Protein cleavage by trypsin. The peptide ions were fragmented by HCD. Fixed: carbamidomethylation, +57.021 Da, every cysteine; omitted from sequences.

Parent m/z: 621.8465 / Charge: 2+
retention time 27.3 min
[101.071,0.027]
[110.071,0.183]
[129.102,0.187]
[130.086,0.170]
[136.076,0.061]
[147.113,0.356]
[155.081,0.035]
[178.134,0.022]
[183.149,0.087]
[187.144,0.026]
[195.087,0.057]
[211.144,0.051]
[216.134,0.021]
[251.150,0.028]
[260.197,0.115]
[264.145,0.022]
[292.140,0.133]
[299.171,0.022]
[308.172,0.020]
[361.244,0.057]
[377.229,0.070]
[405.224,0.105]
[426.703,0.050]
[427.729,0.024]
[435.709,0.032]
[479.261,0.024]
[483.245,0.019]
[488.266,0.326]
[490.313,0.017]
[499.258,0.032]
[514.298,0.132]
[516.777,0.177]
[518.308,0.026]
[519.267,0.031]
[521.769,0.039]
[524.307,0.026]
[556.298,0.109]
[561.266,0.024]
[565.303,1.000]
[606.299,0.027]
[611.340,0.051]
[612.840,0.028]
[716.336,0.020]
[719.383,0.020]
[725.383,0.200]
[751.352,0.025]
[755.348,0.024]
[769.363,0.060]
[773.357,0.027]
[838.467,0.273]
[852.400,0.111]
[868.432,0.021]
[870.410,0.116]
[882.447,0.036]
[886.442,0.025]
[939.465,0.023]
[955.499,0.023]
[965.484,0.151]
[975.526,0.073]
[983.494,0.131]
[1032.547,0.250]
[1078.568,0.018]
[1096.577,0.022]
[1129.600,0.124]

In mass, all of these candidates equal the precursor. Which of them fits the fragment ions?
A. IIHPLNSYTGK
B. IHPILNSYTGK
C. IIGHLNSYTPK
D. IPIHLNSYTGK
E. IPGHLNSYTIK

IPGHLNSYTIK, candidate E. How many b and y ions match? 4 for A, 5 for B, 4 for C, 7 for D and 20 for E.

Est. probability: 99%
What each peak is:
immonium H 110.071
y(1)-18 129.102
y(1)-17 130.086
immonium Y 136.076
y(1) 147.113
PG internal 155.081
a(2) 183.149
GH internal 195.087
b(2) 211.144
HL internal 251.150
y(2) 260.197
PGH internal 292.140
GHL internal 308.172
y(3) 361.244
a(4) 377.229
b(4) 405.224
y(8)-18^2+ 479.261
b(9)-18^2+ 483.245
y(8)^2+ 488.266
a(5) 490.313
y(9)^2+ 516.777
b(5) 518.308
PGHLN internal 519.267
y(4) 524.307
y(10)-18^2+ 556.298
y(10)^2+ 565.303
PGHLNS internal 606.299
y(5) 611.340
precursor-18^2+ 612.840
b(7) 719.383
y(6) 725.383
y(7) 838.467
b(8) 882.447
a(9) 955.499
b(9)-18 965.484
y(8) 975.526
b(9) 983.494
y(9) 1032.547
b(10)-18 1078.568
b(10) 1096.577
y(10) 1129.600